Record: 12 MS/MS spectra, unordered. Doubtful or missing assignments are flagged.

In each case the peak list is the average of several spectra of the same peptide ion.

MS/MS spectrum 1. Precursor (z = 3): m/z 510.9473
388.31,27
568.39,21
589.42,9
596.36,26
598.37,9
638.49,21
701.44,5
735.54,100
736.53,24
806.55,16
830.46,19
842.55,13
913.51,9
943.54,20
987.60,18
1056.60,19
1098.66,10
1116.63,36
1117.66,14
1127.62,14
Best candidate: TVTIEDHPHLLAGK - high, 90%
Peak identities:
735.54  y7+
1116.63  y10+
388.31  y4+
736.53  y7+ 13C
638.49  y6+
987.60  y9+
1117.66  y10+ 13C
1098.66  y10-H2O+

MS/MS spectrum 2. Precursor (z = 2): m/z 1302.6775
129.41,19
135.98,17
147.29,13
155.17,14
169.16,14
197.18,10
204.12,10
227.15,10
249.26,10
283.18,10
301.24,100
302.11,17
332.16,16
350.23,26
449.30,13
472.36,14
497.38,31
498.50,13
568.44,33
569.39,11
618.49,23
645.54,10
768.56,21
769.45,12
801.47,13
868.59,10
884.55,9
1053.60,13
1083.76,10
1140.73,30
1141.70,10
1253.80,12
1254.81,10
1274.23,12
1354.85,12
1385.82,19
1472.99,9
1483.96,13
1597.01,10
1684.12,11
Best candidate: TTM[+15.9949]VPVFQ[+0.9840]SLETISGEVSIAPVPGK - very high, 99%
Peak identities:
301.24  y3+
568.44  y6+
497.38  y5+
1140.73  y12+
350.23  b3+
618.49  y13-H2O++
768.56  y8+
332.16  b3-H2O+
1483.96  y15+
1053.60  y11+
498.50  y5+ 13C
147.29  y1+
449.30  b4+
769.45  y8+ 13C
1354.85  y14+
1253.80  y13+
569.39  y6+ 13C
1684.12  y17+
645.54  b6+
1254.81  y13+ 13C
1597.01  y16+
204.12  y2+
1141.70  y12+ 13C
283.18  y3-H2O+

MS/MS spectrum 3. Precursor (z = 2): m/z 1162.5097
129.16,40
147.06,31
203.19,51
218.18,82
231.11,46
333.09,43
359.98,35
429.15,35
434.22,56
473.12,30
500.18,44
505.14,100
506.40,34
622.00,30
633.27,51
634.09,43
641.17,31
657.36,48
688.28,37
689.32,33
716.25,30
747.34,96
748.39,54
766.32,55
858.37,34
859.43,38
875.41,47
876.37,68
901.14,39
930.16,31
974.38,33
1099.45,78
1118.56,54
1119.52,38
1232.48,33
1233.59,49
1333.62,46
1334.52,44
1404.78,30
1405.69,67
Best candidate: TEESASEGQATN[+0.9840]GSVQNGAATDAK - moderate, 65%; or TEESASEGQATNGSVQN[+0.9840]GAATDAK - very low, 25%; or TEESASEGQ[+0.9840]ATNGSVQNGAATDAK - very low, 5%
Localization is not certain.
Peak identities (top candidate):
505.14  y5+
747.34  y8+
218.18  y2+
1405.69  y15+
434.22  y4+
748.39  y8+ 13C
1118.56  y12+
633.27  y7+
203.19  a2+
1233.59  y13+
875.41  y9+
231.11  b2+
500.18  b5-H2O+
333.09  y3+
129.16  y1-H2O+
1119.52  y12+ 13C
429.15  b4-H2O+
974.38  y10+
147.06  y1+
716.25  b7-H2O+

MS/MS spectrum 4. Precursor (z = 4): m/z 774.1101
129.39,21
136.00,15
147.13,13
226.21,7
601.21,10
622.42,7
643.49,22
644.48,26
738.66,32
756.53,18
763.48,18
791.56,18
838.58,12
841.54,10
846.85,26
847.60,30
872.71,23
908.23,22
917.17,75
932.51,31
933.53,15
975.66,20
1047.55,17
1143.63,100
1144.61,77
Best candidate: SPLDTNGHGTHTSSTAAGSAVPN[+0.9840]AAFFDYAK - moderate, 75%; or SPLDTN[+0.9840]GHGTHTSSTAAGSAVPNAAFFDYAK - very low, 15%
Localization is not certain.
Peak identities (top candidate):
1143.63  b25-H2O++
1144.61  y10+
917.17  b20-H2O++
738.66  b15-H2O++
932.51  y8+
846.85  b18++
644.48  b13-H2O++
643.49  y5+
975.66  b21++
756.53  y15-H2O++
1047.55  y9+
136.00  immonium Y
933.53  y8+ 13C
147.13  y1+
622.42  y11++

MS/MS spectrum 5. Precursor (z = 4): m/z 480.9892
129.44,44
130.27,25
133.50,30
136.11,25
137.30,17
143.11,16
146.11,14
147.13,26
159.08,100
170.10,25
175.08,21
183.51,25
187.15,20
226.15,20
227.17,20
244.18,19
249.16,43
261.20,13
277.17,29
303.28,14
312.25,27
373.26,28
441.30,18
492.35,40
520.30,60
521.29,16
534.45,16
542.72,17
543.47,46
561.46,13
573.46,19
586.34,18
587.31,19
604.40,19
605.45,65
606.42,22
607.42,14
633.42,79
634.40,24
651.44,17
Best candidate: SREFLWQEGHTAFANK - high, 90%
Peak identities:
159.08  immonium W
633.42  b5+
520.30  b4+
492.35  a4+
373.26  b3+
147.13  y1+
226.15  b2-H2O+
187.15  b3++
244.18  b2+
651.44  y6+
521.29  b4+ 13C
261.20  y2+

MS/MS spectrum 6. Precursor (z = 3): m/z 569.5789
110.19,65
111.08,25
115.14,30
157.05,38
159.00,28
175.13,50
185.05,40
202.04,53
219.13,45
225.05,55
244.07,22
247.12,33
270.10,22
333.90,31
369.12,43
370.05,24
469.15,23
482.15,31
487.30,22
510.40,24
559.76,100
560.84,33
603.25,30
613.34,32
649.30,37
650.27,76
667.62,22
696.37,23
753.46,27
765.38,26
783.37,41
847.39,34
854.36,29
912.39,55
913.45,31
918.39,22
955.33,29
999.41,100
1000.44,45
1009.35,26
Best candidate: SNN[+0.9840]GGADATASM[+15.9949]MLHGR - high, 85%; or SNN[+0.9840]GGADATASMM[+15.9949]LHGR - very low, 10%
Localization is not certain.
Peak identities (top candidate):
110.19  immonium H
202.04  b2+
175.13  y1+
369.12  y3+
185.05  b2-NH3+ or y3++
157.05  y1-H2O+
847.39  y7+
613.34  y5+
482.15  y4+
603.25  y11++
159.00  b3++
753.46  y15++
510.40  y9++
918.39  y8+
667.62  y13++

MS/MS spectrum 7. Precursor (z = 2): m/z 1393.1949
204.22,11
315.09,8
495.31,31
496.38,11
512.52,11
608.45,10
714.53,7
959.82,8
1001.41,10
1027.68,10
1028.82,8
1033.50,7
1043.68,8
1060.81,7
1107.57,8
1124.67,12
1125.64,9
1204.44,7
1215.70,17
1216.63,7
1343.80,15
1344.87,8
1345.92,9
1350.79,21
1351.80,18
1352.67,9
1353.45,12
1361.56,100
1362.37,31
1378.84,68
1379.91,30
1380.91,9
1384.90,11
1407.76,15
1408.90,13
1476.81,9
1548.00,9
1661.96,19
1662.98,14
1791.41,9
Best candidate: RIIETTQGQSTYPADQQM[+15.9949]LIYQGK - high, 90%
Peak identities:
1378.84  b12+
495.31  y4+
1379.91  b12+ 13C
1350.79  a12+
1661.96  b15+
1215.70  b11+
1407.76  y12+
1662.98  b15+ 13C
1408.90  y12+ 13C
1124.67  y9+
496.38  y4+ 13C
512.52  b4+
204.22  y2+
1027.68  b9+
608.45  y5+
1125.64  y9+ 13C
959.82  b17++
1107.57  y9-NH3+
714.53  b6+
1216.63  b11+ 13C

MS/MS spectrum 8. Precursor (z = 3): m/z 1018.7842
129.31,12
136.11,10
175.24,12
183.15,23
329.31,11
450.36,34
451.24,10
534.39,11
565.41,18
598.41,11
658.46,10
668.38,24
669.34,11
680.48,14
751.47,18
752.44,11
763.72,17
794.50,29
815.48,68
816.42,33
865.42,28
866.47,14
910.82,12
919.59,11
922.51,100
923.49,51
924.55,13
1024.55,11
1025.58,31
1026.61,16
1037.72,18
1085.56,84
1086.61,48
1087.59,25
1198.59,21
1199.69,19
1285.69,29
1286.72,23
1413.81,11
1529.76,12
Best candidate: VHGSSEAM[+15.9949]PITDGN[+0.9840]LDQSLYGANDDFGAR - low, 50%; or VHGSSEAM[+15.9949]PITDGNLDQ[+0.9840]SLYGANDDFGAR - low, 40%
Localization is not certain.
Peak identities (top candidate):
922.51  y9+
1085.56  y10+
815.48  b8+
923.49  y9+ 13C
1086.61  y10+ 13C
450.36  y4+
816.42  b8+ 13C
1025.58  b10+
1285.69  y12+
794.50  y7+
865.42  y8+
668.38  b7+
1286.72  y12+ 13C
1198.59  y11+
1199.69  y11+ 13C
565.41  y5+
1026.61  b10+ 13C
680.48  y6+
866.47  y8+ 13C
175.24  y1+
1413.81  y13+
669.34  b7+ 13C
136.11  immonium Y
451.24  y4+ 13C

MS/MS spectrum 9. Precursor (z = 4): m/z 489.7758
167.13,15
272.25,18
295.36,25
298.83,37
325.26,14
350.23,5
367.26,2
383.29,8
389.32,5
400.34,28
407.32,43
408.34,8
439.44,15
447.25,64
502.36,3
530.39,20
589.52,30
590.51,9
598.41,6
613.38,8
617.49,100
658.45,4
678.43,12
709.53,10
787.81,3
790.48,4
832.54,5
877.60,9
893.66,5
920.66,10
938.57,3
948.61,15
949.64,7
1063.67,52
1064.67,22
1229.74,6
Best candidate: RIHPLPYADPSLPVQPR - very high, 99%
Peak identities:
617.49  b5+
447.25  y8++
1063.67  b9+
407.32  b3+
298.83  y5++
589.52  a5+
400.34  y3+
1064.67  b9+ 13C
272.25  y2+
948.61  b8+
439.44  b7++
709.53  y6+
920.66  a8+
877.60  b7+
408.34  b3+ 13C
383.29  y3-NH3+
949.64  b8+ 13C
1229.74  b11-H2O+
893.66  y8+
389.32  b3-H2O+

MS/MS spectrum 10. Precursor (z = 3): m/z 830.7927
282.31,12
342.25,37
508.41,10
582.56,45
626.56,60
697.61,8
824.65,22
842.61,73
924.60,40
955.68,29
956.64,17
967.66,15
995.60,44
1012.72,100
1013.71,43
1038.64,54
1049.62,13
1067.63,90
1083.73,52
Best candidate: RLAPELDEAAPMLAGLSEPIVVAK - high, 90%
Peak identities:
1012.72  y10+
842.61  y8+
626.56  y6+
1083.73  y11+
582.56  b11++
995.60  b9+
1013.71  y10+ 13C
924.60  b8+
955.68  y9+
956.64  y9+ 13C
967.66  a9+
1049.62  b10-NH3+

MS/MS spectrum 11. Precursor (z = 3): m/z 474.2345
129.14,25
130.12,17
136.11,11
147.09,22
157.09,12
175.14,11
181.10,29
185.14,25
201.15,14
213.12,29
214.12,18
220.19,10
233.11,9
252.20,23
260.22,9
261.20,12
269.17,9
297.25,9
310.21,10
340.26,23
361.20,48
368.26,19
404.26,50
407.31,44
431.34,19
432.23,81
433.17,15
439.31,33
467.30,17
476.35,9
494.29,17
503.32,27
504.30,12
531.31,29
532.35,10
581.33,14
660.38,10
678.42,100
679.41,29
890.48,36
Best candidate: RGM[+15.9949]AVPDPSSPYK - very high, 99%
Peak identities:
678.42  y6+
432.23  b4+
404.26  a4+
361.20  b3+
407.31  y3+
890.48  y8+
679.41  y6+ 13C
531.31  b5+
181.10  b3++
503.32  a5+
129.14  a1+ or y1-H2O+
147.09  y1+
494.29  y4+
433.17  b4+ 13C
581.33  y5+
136.11  immonium Y
310.21  y2+
660.38  y6-H2O+
532.35  b5+ 13C

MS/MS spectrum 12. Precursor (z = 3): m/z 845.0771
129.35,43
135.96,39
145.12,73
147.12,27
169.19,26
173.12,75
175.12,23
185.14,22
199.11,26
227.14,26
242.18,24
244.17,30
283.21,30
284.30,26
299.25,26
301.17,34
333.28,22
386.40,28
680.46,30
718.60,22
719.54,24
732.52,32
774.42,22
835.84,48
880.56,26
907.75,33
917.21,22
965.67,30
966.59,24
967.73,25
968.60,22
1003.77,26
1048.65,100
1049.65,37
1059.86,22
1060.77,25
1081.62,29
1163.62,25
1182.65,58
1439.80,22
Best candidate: TAAGILAN[+0.9840]AFYEM[+15.9949]DPATVEEFKK - very high, 99%
Peak identities:
1048.65  y9+
173.12  b2+
145.12  a2+
135.96  immonium Y
1049.65  y9+ 13C
301.17  b4+
680.46  y5+
244.17  b3+
283.21  b4-H2O+
147.12  y1+
227.14  b3-NH3+
1003.77  y17++
880.56  y7+
1060.77  y18++
1163.62  y10+
1439.80  y12+

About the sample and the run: Sampled organism(s): Zea mays. Fragmentation | HCD. The fragment scans are low resolution (about ±0.5 m/z).